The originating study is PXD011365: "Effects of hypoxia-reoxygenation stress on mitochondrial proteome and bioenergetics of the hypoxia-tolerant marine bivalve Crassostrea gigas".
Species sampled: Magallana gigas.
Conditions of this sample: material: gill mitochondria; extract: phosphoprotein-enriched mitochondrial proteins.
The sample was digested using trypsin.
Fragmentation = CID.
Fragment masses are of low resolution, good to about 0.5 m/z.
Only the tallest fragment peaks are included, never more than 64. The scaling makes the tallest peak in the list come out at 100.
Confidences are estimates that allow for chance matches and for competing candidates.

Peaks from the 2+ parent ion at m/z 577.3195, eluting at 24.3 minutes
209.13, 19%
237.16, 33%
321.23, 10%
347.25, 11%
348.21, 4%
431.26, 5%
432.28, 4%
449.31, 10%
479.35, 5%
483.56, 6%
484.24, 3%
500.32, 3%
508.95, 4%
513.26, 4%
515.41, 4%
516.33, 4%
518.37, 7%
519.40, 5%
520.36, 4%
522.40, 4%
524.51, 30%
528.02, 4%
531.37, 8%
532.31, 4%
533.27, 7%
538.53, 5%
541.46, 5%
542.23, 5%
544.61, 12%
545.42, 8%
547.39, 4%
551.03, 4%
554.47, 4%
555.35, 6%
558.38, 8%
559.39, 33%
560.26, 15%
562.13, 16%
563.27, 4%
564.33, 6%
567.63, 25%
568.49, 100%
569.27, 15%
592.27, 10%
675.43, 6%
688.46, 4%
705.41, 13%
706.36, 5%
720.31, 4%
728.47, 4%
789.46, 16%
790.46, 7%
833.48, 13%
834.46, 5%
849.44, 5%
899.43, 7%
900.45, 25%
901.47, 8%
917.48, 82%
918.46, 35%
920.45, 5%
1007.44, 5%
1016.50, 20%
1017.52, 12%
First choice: HVQNLLQSSK
Probability correct: 0.99
Chemical formula: C49H84N16O16
Precursor error: -0.6 ppm
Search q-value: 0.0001
Source protein: Heat shock 70 kDa protein 12B (A0A8W8KNE7)
Location: 363-372
Precursor neutral mass: 1152.624 Da
Peak labels:
209.13, 19% a(2)
237.16, 33% b(2)
321.23, 10% y(3)
347.25, 11% b(3)-H2O
348.21, 4% unknown
431.26, 5% y(4)-H2O
432.28, 4% unknown
449.31, 10% y(4)
479.35, 5% b(4)
483.56, 6% unknown
484.24, 3% unknown
500.32, 3% unknown
508.95, 4% y(9)++
513.26, 4% unknown
515.41, 4% unknown
516.33, 4% unknown
518.37, 7% unknown
519.40, 5% unknown
520.36, 4% unknown
522.40, 4% unknown
524.51, 30% unknown
528.02, 4% unknown
531.37, 8% unknown
532.31, 4% unknown
533.27, 7% unknown
538.53, 5% unknown
541.46, 5% unknown
542.23, 5% unknown
544.61, 12% unknown
545.42, 8% unknown
547.39, 4% unknown
551.03, 4% unknown
554.47, 4% unknown
555.35, 6% unknown
558.38, 8% unknown
559.39, 33% unknown
560.26, 15% unknown
562.13, 16% unknown
563.27, 4% unknown
564.33, 6% a(5)
567.63, 25% unknown
568.49, 100% precursor-H2O++
569.27, 15% unknown
592.27, 10% b(5)
675.43, 6% y(6)
688.46, 4% b(6)-NH3
705.41, 13% b(6)
706.36, 5% b(6) M+1
720.31, 4% unknown
728.47, 4% unknown
789.46, 16% y(7)
790.46, 7% y(7) M+1
833.48, 13% b(7)
834.46, 5% b(7) M+1
849.44, 5% unknown
899.43, 7% y(8)-H2O
900.45, 25% y(8)-NH3
901.47, 8% y(8)-NH3 M+1
917.48, 82% y(8)
918.46, 35% y(8) M+1
920.45, 5% b(8)
1007.44, 5% b(9)
1016.50, 20% y(9)
1017.52, 12% y(9) M+1